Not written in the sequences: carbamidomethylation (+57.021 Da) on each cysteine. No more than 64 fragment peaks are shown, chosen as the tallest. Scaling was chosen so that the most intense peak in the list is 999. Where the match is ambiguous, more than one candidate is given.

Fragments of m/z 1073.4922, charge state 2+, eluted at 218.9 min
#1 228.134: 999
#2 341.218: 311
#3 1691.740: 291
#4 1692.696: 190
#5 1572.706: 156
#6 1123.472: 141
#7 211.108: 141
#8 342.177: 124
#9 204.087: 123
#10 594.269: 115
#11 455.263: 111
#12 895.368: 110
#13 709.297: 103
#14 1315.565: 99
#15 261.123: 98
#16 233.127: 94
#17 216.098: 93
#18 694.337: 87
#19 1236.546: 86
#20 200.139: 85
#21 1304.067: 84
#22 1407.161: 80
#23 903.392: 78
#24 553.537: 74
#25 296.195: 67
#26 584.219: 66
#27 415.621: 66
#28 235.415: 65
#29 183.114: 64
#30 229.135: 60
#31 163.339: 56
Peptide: LNINPEDNLDLADDGSESSK
Posterior probability: 0.90
Mods: none | Mass error: -0.5 ppm | Share of listed intensity explained: 62% | Protein: Uncharacterized protein (TRIADDRAFT_37778, B3RX31) | Residues the ladder does not order: L1-N2, P5-N8, D10-L11, A12-D13, G15-K20
Ions assigned:
- y6, 594.269
- y7, 709.297
- y9, 895.368
- y11, 1123.472
- y12, 1236.546
- y16, 1691.740
- y17²⁺, 903.392
- b2, 228.134
- b3, 341.218
- b4, 455.263
- b2-NH3, 211.108
- a2, 200.139
- int(NIN), 342.177

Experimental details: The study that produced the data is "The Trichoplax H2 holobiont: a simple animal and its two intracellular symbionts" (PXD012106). Species: Trichoplax sp. H2. Experimental condition: material: whole animals. The protein sample was treated with trypsin for digestion. Fragmentation was carried out by HCD, with Q Exactive as the instrument.